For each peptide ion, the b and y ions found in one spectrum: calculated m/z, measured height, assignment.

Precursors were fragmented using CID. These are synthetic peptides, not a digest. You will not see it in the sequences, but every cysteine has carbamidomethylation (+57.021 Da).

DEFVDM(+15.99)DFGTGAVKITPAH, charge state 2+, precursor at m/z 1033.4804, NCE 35
	324.167 / 54 (y3)
	392.145 / 20 (b3)
	425.214 / 49 (y4)
	447.264 / 1 (y9^2+)
	491.214 / 13 (b4)
	526.298 / 2 (y11^2+)
	538.298 / 15 (y5)
	599.833 / 7 (y12^2+)
	606.241 / 11 (b5)
	657.346 / 4 (y13^2+)
	666.393 / 77 (y6)
	730.864 / 29 (y14^2+)
	753.276 / 11 (b6)
	765.462 / 38 (y7)
	788.377 / 34 (y15^2+)
	821.377 / 2 (b15^2+)
	836.499 / 26 (y8)
	837.911 / 23 (y16^2+)
	868.303 / 27 (b7)
	871.901 / 4 (b16^2+)
	893.520 / 72 (y9)
	911.446 / 71 (y17^2+)
	920.427 / 10 (b17^2+)
	955.946 / 13 (b18^2+)
	975.967 / 86 (y18^2+)
	994.568 / 40 (y10)
	1015.371 / 85 (b8)
	1051.589 / 67 (y11)
	1072.393 / 5 (b9)
	1173.440 / 13 (b10)
	1198.658 / 100 (y12)
	1230.462 / 4 (b11)
	1301.499 / 18 (b12)
	1313.685 / 26 (y13)
	1400.568 / 25 (b13)
	1460.720 / 15 (y14)
	1528.662 / 5 (b14)
	1575.747 / 19 (y15)
	1641.746 / 37 (b15)
	1674.816 / 2 (y16)
	1742.794 / 57 (b16)
	1821.884 / 1 (y17)
	1839.847 / 1 (b17)
	1910.884 / 19 (b18)
	1950.927 / 1 (y18)

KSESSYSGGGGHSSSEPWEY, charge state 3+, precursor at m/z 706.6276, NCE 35
	216.134 / 1 (b2)
	260.124 / 1 (b5^2+)
	311.124 / 4 (y2)
	345.177 / 2 (b3)
	385.172 / 2 (b7^2+)
	432.209 / 1 (b4)
	442.193 / 2 (b9^2+)
	497.203 / 2 (y3)
	499.215 / 3 (b11^2+)
	519.241 / 3 (b5)
	561.230 / 3 (y9^2+)
	594.256 / 33 (y4)
	611.260 / 4 (b13^2+)
	618.252 / 4 (y11^2+)
	654.776 / 1 (b14^2+)
	675.273 / 12 (y13^2+)
	682.304 / 4 (b6)
	698.292 / 65 (b15^2+)
	718.789 / 2 (y14^2+)
	723.298 / 2 (y5)
	762.813 / 59 (b16^2+)
	769.336 / 2 (b7)
	800.321 / 6 (y15^2+)
	810.330 / 2 (y6)
	811.340 / 6 (b17^2+)
	826.358 / 2 (b8)
	883.379 / 1 (b9)
	887.353 / 2 (y17^2+)
	897.362 / 2 (y7)
	904.380 / 37 (b18^2+)
	940.401 / 1 (b10)
	951.874 / 2 (y18^2+)
	968.901 / 100 (b19^2+)
	984.395 / 1 (y8)
	995.390 / 4 (y19^2+)
	997.422 / 1 (b11)
	1134.481 / 2 (b12)
	1178.475 / 1 (y10)
	1235.496 / 1 (y11)
	1292.518 / 1 (y12)
	1308.545 / 1 (b14)
	1524.620 / 1 (b16)

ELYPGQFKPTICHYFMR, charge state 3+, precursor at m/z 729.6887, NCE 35
	227.118 / 1 (y3^2+)
	243.134 / 3 (b2)
	306.159 / 1 (y2)
	377.179 / 2 (y5^2+)
	406.197 / 2 (b3)
	453.228 / 2 (y3)
	457.194 / 4 (y6^2+)
	482.250 / 2 (b8^2+)
	503.250 / 4 (b4)
	560.271 / 1 (b5)
	564.260 / 2 (y8^2+)
	581.301 / 1 (b10^2+)
	612.786 / 7 (y9^2+)
	616.291 / 7 (y4)
	676.834 / 7 (y10^2+)
	717.858 / 20 (b12^2+)
	750.368 / 9 (y11^2+)
	753.350 / 3 (y5)
	786.387 / 7 (b13^2+)
	814.397 / 3 (y12^2+)
	835.398 / 1 (b7)
	842.908 / 7 (y13^2+)
	867.919 / 1 (b14^2+)
	891.434 / 100 (y14^2+)
	913.381 / 4 (y6)
	972.966 / 10 (y15^2+)
	1006.974 / 1 (b16^2+)
	1026.465 / 2 (y7)
	1029.508 / 2 (y16^2+)
	1127.512 / 3 (y8)
	1161.594 / 1 (b10)
	1224.565 / 4 (y9)
	1434.709 / 1 (b12)

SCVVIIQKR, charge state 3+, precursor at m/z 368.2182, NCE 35
	152.111 / 1 (y2^2+)
	175.119 / 3 (y1)
	216.140 / 1 (y3^2+)
	248.070 / 20 (b2)
	272.682 / 2 (y4^2+)
	303.214 / 2 (y2)
	329.224 / 12 (y5^2+)
	347.138 / 18 (b3)
	378.758 / 22 (y6^2+)
	428.292 / 100 (y7^2+)
	431.272 / 5 (y3)
	446.207 / 5 (b4)
	464.768 / 2 (b8^2+)
	508.308 / 15 (y8^2+)
	544.357 / 4 (y4)
	559.291 / 1 (b5)
	657.441 / 3 (y5)
	672.375 / 1 (b6)
	756.509 / 1 (y6)

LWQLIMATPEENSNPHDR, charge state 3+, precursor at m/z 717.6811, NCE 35
	214.106 / 1 (y3^2+)
	290.146 / 1 (y2)
	300.171 / 10 (b2)
	363.170 / 1 (y6^2+)
	420.191 / 1 (y7^2+)
	427.205 / 1 (y3)
	428.229 / 15 (b3)
	484.713 / 2 (y8^2+)
	524.258 / 6 (y4)
	541.313 / 15 (b4)
	549.234 / 3 (y9^2+)
	597.760 / 40 (y10^2+)
	638.300 / 7 (y5)
	648.284 / 49 (y11^2+)
	654.397 / 32 (b5)
	683.803 / 53 (y12^2+)
	725.333 / 1 (y6)
	749.323 / 100 (y13^2+)
	785.438 / 16 (b6)
	805.865 / 59 (y14^2+)
	839.375 / 5 (y7)
	856.475 / 20 (b7)
	862.407 / 51 (y15^2+)
	926.436 / 77 (y16^2+)
	931.449 / 7 (b16^2+)
	957.523 / 10 (b8)
	1019.476 / 5 (y17^2+)
	1054.575 / 1 (b9)
	1183.618 / 1 (b10)
	1194.513 / 1 (y10)
	1312.661 / 1 (b11)
	1497.639 / 1 (y13)
	1627.778 / 1 (b14)

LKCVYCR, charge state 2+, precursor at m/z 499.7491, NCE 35
	175.119 / 2 (y1)
	242.186 / 14 (b2)
	251.146 / 1 (b4^2+)
	299.144 / 1 (y4^2+)
	335.150 / 3 (y2)
	379.160 / 2 (y5^2+)
	402.217 / 10 (b3)
	412.693 / 1 (b6^2+)
	443.207 / 21 (y6^2+)
	597.281 / 18 (y4)
	664.349 / 1 (b5)
	757.312 / 100 (y5)
	824.379 / 1 (b6)
	885.407 / 1 (y6)

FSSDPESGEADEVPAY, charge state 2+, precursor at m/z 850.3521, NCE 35
	253.118 / 1 (y2)
	322.140 / 1 (b3)
	350.171 / 38 (y3)
	437.167 / 2 (b4)
	449.239 / 4 (y4)
	534.219 / 1 (b5)
	578.282 / 1 (y5)
	663.262 / 4 (b6)
	693.309 / 2 (y6)
	750.294 / 9 (b7)
	764.346 / 6 (y7)
	807.316 / 3 (b8)
	893.389 / 1 (y8)
	936.358 / 9 (b9)
	950.410 / 2 (y9)
	1007.395 / 6 (b10)
	1037.442 / 3 (y10)
	1122.422 / 1 (b11)
	1166.485 / 1 (y11)
	1251.465 / 11 (b12)
	1263.538 / 4 (y12)
	1350.533 / 100 (b13)
	1378.564 / 1 (y13)
	1447.586 / 1 (b14)
	1518.623 / 2 (b15)
	1552.629 / 1 (y15)

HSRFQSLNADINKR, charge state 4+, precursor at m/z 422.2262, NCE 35
	152.111 / 1 (y2^2+)
	175.119 / 17 (y1)
	177.452 / 2 (y4^3+)
	191.103 / 1 (b3^2+)
	209.132 / 4 (y3^2+)
	215.794 / 1 (y5^3+)
	219.447 / 1 (b5^3+)
	225.098 / 2 (b2)
	239.473 / 1 (y6^3+)
	248.458 / 3 (b6^3+)
	264.638 / 2 (b4^2+)
	265.674 / 59 (y4^2+)
	277.487 / 19 (y7^3+)
	286.152 / 8 (b7^3+)
	303.214 / 12 (y2)
	315.182 / 2 (y8^3+)
	323.188 / 8 (y5^2+)
	324.167 / 2 (b8^3+)
	328.667 / 6 (b5^2+)
	344.193 / 1 (y9^3+)
	358.706 / 14 (y6^2+)
	372.183 / 8 (b6^2+)
	381.199 / 3 (b3)
	386.188 / 4 (b10^3+)
	386.879 / 4 (y10^3+)
	415.728 / 20 (y7^2+)
	417.257 / 22 (y3)
	423.883 / 1 (b11^3+)
	428.725 / 9 (b7^2+)
	472.270 / 2 (y8^2+)
	485.746 / 28 (b8^2+)
	487.936 / 5 (y12^3+)
	504.595 / 4 (b13^3+)
	515.786 / 4 (y9^2+)
	516.946 / 17 (y13^3+)
	521.265 / 33 (b9^2+)
	528.268 / 2 (b4)
	530.341 / 41 (y4)
	578.778 / 100 (b10^2+)
	579.815 / 20 (y10^2+)
	635.320 / 2 (b11^2+)
	645.368 / 7 (y5)
	653.349 / 1 (y11^2+)
	656.326 / 2 (b5)
	692.342 / 1 (b12^2+)
	716.405 / 2 (y6)
	731.400 / 1 (y12^2+)
	743.358 / 1 (b6)
	756.389 / 1 (b13^2+)
	830.448 / 1 (y7)
	856.442 / 2 (b7)
	943.532 / 1 (y8)
	970.485 / 1 (b8)
	1030.564 / 1 (y9)
	1156.549 / 1 (b10)
	1158.623 / 1 (y10)

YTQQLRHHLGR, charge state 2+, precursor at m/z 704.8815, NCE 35
	232.140 / 4 (y2)
	265.118 / 2 (b2)
	345.224 / 10 (y3)
	388.225 / 5 (y6^2+)
	444.767 / 11 (y7^2+)
	464.243 / 2 (b7^2+)
	482.283 / 22 (y4)
	508.797 / 13 (y8^2+)
	521.235 / 6 (b4)
	532.773 / 18 (b8^2+)
	572.826 / 11 (y9^2+)
	589.315 / 25 (b9^2+)
	619.342 / 100 (y5)
	623.350 / 20 (y10^2+)
	634.320 / 18 (b5)
	775.443 / 3 (y6)
	790.421 / 31 (b6)
	927.480 / 21 (b7)
	1064.538 / 21 (b8)
	1177.623 / 3 (b9)
	1234.644 / 28 (b10)

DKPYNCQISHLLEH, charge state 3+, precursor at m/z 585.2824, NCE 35
	171.095 / 1 (b3^2+)
	199.605 / 2 (y3^2+)
	244.129 / 33 (b2)
	252.626 / 1 (b4^2+)
	256.147 / 1 (y4^2+)
	285.119 / 11 (y2)
	309.648 / 1 (b5^2+)
	324.677 / 11 (y5^2+)
	341.182 / 2 (b3)
	368.193 / 13 (y6^2+)
	389.663 / 4 (b6^2+)
	398.203 / 18 (y3)
	424.735 / 5 (y7^2+)
	488.764 / 5 (y8^2+)
	504.245 / 100 (b4)
	510.234 / 7 (b8^2+)
	511.287 / 28 (y4)
	553.750 / 11 (b9^2+)
	568.779 / 18 (y9^2+)
	618.288 / 3 (b5)
	622.280 / 18 (b10^2+)
	625.801 / 42 (y10^2+)
	648.346 / 30 (y5)
	678.822 / 41 (b11^2+)
	707.333 / 59 (y11^2+)
	735.364 / 98 (b12^2+)
	735.378 / 98 (y6)
	778.319 / 4 (b6)
	848.462 / 22 (y7)
	906.377 / 11 (b7)
	976.521 / 4 (y8)
	1019.461 / 6 (b8)
	1106.494 / 3 (b9)
	1136.552 / 4 (y9)
	1243.552 / 1 (b10)
	1250.595 / 4 (y10)
	1356.636 / 24 (b11)
	1413.658 / 1 (y11)

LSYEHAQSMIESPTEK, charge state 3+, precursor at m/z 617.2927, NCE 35
	189.105 / 2 (y3^2+)
	201.123 / 6 (b2)
	237.632 / 1 (y4^2+)
	276.155 / 3 (y2)
	281.148 / 1 (y5^2+)
	351.166 / 2 (b6^2+)
	364.187 / 1 (b3)
	377.203 / 2 (y3)
	402.211 / 13 (y7^2+)
	415.196 / 8 (b7^2+)
	458.712 / 12 (b8^2+)
	467.731 / 8 (y8^2+)
	474.256 / 15 (y4)
	493.229 / 4 (b4)
	511.247 / 7 (y9^2+)
	524.232 / 36 (b9^2+)
	561.288 / 51 (y5)
	575.276 / 7 (y10^2+)
	580.774 / 55 (b10^2+)
	630.288 / 4 (b5)
	645.295 / 24 (b11^2+)
	679.324 / 8 (y12^2+)
	688.811 / 7 (b12^2+)
	690.330 / 100 (y6)
	701.325 / 4 (b6)
	737.338 / 2 (b13^2+)
	743.846 / 5 (y13^2+)
	803.415 / 52 (y7)
	825.377 / 86 (y14^2+)
	829.384 / 13 (b7)
	852.383 / 3 (b15^2+)
	868.893 / 36 (y15^2+)
	916.416 / 15 (b8)
	934.455 / 25 (y8)
	1021.487 / 9 (y9)
	1047.456 / 24 (b9)
	1149.546 / 1 (y10)
	1160.541 / 3 (b10)
	1220.583 / 1 (y11)
	1289.583 / 1 (b11)
	1376.615 / 1 (b12)

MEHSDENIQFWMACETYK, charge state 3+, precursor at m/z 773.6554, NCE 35
	243.094 / 1 (b4^2+)
	261.090 / 1 (b2)
	310.176 / 20 (y2)
	365.129 / 1 (b6^2+)
	398.149 / 1 (b3)
	411.224 / 19 (y3)
	422.151 / 1 (b7^2+)
	451.691 / 9 (y7^2+)
	478.693 / 14 (b8^2+)
	485.181 / 1 (b4)
	540.266 / 21 (y4)
	542.722 / 26 (b9^2+)
	544.731 / 28 (y8^2+)
	600.208 / 5 (b5)
	616.256 / 60 (b10^2+)
	618.265 / 45 (y9^2+)
	682.294 / 31 (y10^2+)
	700.297 / 98 (y5)
	709.296 / 100 (b11^2+)
	729.251 / 9 (b6)
	738.836 / 8 (y11^2+)
	810.334 / 59 (b13^2+)
	843.294 / 20 (b7)
	902.375 / 97 (y7)
	917.892 / 1 (y14^2+)
	954.871 / 30 (b15^2+)
	956.378 / 38 (b8)
	1029.938 / 2 (y16^2+)
	1084.436 / 27 (b9)
	1086.927 / 23 (b17^2+)
	1088.454 / 60 (y8)
	1094.459 / 1 (y17^2+)
	1231.505 / 21 (b10)
	1235.522 / 31 (y9)
	1363.581 / 9 (y10)
	1417.584 / 5 (b11)
	1476.665 / 1 (y11)
	1548.625 / 1 (b12)

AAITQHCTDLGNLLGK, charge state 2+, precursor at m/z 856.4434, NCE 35
	256.166 / 2 (b3)
	317.218 / 15 (y3)
	357.213 / 10 (b4)
	415.243 / 1 (y8^2+)
	430.302 / 10 (y4)
	442.208 / 1 (b8^2+)
	485.272 / 6 (b5)
	499.722 / 2 (b9^2+)
	544.345 / 14 (y5)
	545.782 / 4 (y10^2+)
	556.264 / 4 (b10^2+)
	584.774 / 7 (b11^2+)
	601.367 / 36 (y6)
	614.311 / 32 (y11^2+)
	622.331 / 29 (b6)
	641.796 / 17 (b12^2+)
	678.340 / 6 (y12^2+)
	698.338 / 64 (b13^2+)
	714.451 / 100 (y7)
	728.864 / 72 (y13^2+)
	754.880 / 10 (b14^2+)
	782.361 / 27 (b7)
	783.391 / 13 (b15^2+)
	785.406 / 29 (y14^2+)
	820.925 / 13 (y15^2+)
	829.478 / 23 (y8)
	883.409 / 12 (b8)
	930.525 / 37 (y9)
	998.436 / 100 (b9)
	1090.556 / 85 (y10)
	1111.520 / 40 (b10)
	1168.542 / 14 (b11)
	1227.615 / 94 (y11)
	1282.584 / 22 (b12)
	1355.674 / 12 (y12)
	1395.669 / 37 (b13)
	1456.721 / 14 (y13)
	1508.753 / 43 (b14)
	1565.774 / 16 (b15)
	1569.805 / 1 (y14)